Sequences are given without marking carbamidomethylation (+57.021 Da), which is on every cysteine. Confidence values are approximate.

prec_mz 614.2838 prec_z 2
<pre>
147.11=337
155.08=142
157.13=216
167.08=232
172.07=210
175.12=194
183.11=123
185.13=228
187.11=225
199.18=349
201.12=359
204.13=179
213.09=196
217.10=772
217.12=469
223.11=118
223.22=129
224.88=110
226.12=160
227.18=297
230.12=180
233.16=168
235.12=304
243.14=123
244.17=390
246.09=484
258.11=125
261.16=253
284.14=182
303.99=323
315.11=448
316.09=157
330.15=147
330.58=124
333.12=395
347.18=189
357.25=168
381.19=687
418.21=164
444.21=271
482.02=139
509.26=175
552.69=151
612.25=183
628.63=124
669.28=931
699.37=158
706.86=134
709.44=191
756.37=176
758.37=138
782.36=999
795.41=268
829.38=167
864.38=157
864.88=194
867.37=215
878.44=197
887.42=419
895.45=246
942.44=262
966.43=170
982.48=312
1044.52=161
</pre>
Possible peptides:
* MNSLLGCAPHQ | 99%
Modifications: only the fixed ones | Formula: C50H82N16O16S2 | Error: -0.5 ppm | Source protein: Hemopexin (HPX, Q3SZV7) | Precursor neutral mass: 1226.553 Da | Residues whose order the peaks leave open: M1-N2, C7-A8, H10-Q11
Labelled peaks:
ion	m/z
y7	782.36
y6	669.28
y3	381.19
b2	246.09
b3-H2O	315.11
b3	333.12
y9	982.48
y8	895.45
y5	612.25
y2	284.14
b8-H2O	829.38
b3-NH3	316.09

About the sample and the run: The specimen is from Bos taurus. Sample details: material: hypothalamic arcuate nucleus. Protein digestion was performed with trypsin. Acquisition: HCD on Q Exactive HF.